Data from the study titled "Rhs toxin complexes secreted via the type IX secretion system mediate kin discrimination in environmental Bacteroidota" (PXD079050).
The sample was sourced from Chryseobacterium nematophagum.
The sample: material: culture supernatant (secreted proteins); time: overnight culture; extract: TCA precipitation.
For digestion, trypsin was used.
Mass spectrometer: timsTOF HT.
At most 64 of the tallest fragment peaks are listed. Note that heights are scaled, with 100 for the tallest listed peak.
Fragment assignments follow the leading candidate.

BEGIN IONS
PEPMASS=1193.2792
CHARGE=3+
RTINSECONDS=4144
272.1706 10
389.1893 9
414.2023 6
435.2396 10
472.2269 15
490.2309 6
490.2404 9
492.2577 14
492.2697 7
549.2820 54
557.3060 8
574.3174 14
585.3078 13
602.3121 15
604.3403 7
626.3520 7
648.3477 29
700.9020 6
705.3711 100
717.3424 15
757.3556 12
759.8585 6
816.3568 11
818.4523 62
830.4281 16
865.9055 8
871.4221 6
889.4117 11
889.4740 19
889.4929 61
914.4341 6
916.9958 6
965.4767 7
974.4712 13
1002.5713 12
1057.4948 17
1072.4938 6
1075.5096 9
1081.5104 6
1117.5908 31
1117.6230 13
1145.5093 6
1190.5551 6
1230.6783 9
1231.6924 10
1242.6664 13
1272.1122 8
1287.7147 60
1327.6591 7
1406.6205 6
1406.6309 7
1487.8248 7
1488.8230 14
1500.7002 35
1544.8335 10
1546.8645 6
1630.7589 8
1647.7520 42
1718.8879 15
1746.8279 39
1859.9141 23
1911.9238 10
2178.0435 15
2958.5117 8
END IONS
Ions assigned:
- y2+, 272.17
- y3+, 435.24
- y4+, 492.26
- y5+, 549.28
- y6+, 648.35
- y7+, 705.37
- y8+, 818.45
- y9+, 889.49
- y10+, 1002.57
- y11+, 1117.59
- y12+, 1230.68
- y13+, 1287.71
- y14++, 700.90
- y15+, 1487.82
- y16+, 1544.83
- y18+, 1718.89
- b4+, 389.19
- b5+, 490.23
- b9+, 889.41
- b11+, 1075.51
- b12+, 1190.56
- b16+, 1647.75
- b17+, 1746.83
- b18+, 1859.91
- b22+, 2178.04
- y30-NH3+, 2958.51
- b5-H2O+, 472.23
- b6-H2O+, 585.31
- b8-H2O+, 757.36
- b11-H2O+, 1057.49
- b15-H2O+, 1500.70
- b16-NH3+, 1630.76
- y12+ isotope, 1231.69
Peptide call: GTVMTLGDNSVDNTIEVISSGSLGLDIALGVGGYPR
Reliability: confident, 99%
Modifications: none
Formula: C153H253N41O55S
Matched intensity: 73%
Species: Chryseobacterium nematophagum
Measured neutral mass: 3576.816 Da